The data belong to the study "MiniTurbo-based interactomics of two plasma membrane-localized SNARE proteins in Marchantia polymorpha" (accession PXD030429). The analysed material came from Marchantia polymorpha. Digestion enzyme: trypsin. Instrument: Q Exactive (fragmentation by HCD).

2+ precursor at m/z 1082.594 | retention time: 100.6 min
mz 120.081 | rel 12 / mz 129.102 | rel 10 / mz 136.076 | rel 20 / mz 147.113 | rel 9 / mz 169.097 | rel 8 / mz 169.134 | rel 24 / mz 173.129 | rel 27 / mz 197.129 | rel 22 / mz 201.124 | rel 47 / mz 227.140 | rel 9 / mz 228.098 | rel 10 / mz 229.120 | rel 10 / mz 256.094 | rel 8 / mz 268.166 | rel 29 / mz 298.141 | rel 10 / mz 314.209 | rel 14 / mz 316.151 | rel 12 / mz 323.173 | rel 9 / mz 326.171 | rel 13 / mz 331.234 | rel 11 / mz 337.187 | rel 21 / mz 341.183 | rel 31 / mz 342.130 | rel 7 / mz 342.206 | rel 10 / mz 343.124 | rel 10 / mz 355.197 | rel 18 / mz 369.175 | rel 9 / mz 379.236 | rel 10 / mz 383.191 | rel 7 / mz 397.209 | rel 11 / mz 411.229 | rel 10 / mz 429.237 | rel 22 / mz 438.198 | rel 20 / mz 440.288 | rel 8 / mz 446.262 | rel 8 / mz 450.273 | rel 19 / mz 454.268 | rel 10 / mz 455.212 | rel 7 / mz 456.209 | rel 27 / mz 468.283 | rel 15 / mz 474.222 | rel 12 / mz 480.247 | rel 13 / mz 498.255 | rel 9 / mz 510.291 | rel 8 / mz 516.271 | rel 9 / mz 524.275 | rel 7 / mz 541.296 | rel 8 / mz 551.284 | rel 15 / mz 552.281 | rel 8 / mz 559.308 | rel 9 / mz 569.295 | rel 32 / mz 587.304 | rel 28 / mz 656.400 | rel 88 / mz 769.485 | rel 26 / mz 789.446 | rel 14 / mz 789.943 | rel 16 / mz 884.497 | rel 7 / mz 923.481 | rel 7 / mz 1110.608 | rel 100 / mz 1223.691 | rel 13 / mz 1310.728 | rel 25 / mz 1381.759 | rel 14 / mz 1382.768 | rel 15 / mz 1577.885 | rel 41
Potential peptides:
  SLLDSAPVASLPEDIPLDALK, confident
Modified residues: none
Formula: C97H162N22O33
Monoisotopic mass: 2163.1675 Da
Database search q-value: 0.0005
From protein: Serine decarboxylase (AXG93_1420s1010, A0A176VWP5)
Taxon: Marchantia polymorpha
Precursor neutral mass: 2163.173 Da
Termini: one end was not made by the enzyme
Order taken from the database: S1-L2, P7-V8, P12-D14, P16-L17, A19-L20
Labelled peaks: y1 = 147.113, y3 = 331.234, y4 = 446.262, y6 = 656.400, y7 = 769.485, y10 = 1110.608, y11 = 1223.691, y12 = 1310.728, y13 = 1381.759, y15 = 1577.885, y15++ = 789.446, b2 = 201.124, b3 = 314.209, b4 = 429.237, b5 = 516.271, b6 = 587.304, y1-H2O = 129.102, b4-H2O = 411.229, b5-H2O = 498.255, b6-H2O = 569.295, b10-H2O = 923.481, a2 = 173.129, a6 = 559.308, int(AP) = 169.097, int(PV-CO) = 169.134, int(PV) = 197.129, int(LD) = 229.120, int(APV) = 268.166, int(LDS-H2O) = 298.141, int(LDS) = 316.151, int(DIP) = 326.171, int(PED) = 342.130, int(LLD) = 342.206, int(SAPV) = 355.197, int(PLDA) = 397.209, int(LPED) = 455.212, int(PVASL) = 468.283, int(PLDAL) = 510.291, y15++ isotope = 789.943, y13 isotope = 1382.768